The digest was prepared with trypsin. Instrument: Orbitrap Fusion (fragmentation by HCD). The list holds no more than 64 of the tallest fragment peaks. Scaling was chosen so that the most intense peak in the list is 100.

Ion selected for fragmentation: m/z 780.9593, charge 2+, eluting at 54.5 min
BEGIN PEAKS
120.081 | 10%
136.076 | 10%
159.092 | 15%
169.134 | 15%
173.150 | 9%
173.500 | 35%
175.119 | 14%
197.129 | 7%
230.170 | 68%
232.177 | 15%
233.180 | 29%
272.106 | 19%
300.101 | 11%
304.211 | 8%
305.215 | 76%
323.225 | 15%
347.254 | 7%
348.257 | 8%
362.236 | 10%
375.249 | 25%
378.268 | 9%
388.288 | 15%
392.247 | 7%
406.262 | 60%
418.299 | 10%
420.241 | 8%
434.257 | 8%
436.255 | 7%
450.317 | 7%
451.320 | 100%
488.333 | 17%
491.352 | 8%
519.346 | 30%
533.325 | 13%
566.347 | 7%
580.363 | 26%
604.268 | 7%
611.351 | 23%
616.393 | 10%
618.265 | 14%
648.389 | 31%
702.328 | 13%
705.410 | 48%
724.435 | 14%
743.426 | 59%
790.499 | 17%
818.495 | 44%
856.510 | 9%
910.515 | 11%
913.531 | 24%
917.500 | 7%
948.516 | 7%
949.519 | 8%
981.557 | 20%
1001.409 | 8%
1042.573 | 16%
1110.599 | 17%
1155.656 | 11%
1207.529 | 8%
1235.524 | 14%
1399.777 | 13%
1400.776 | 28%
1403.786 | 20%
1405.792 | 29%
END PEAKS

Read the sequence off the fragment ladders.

The neutral mass is 1559.904 Da for the 2+ precursor at m/z 780.9593.

The y ladder begins at 19.018 (water plus a proton) and is read from the C-terminus:
y1 451.320: +432.302 = K(+304.21)
y2 580.363: +129.043 = E
y3 743.426: +163.063 = Y
y4 856.510: +113.084 = L/I
y5 913.531: +57.021 = G
y6 1042.573: +129.042 = E
y7 1155.656: +113.083 = L/I
Between the last y ion and the whole peptide (MH+): 405.26 = T with the terminal +304.21

b ions: N-terminus first, starting mass one proton (1.007):
b1 406.262: +405.255 = T with the terminal +304.21
b2 519.346: +113.084 = L/I
b3 648.389: +129.043 = E
b4 705.410: +57.021 = G
b5 818.495: +113.085 = L/I
b6 981.557: +163.062 = Y
b7 1110.599: +129.042 = E
MH+ less water exceeds the last b ion by 432.30, corresponding to K(+304.21)

The matched peptide is [TMTpro]-TIEGIYEK[TMTpro], calculated mass 1559.906 Da. Caveat: nothing in these steps tells L from I.

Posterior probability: 99%
Assigned peaks: 451.320 [y1]; 580.363 [y2]; 743.426 [y3]; 856.510 [y4]; 913.531 [y5]; 1042.573 [y6]; 1155.656 [y7]; 406.262 [b1]; 519.346 [b2]; 648.389 [b3]; 705.410 [b4]; 818.495 [b5]; 981.557 [b6]; 1110.599 [b7]; 420.241 [y4-NH3(2+)]; 378.268 [a1]; 491.352 [a2]; 790.499 [a5]; 136.076 [imm. Y]; 305.215 [tag ion]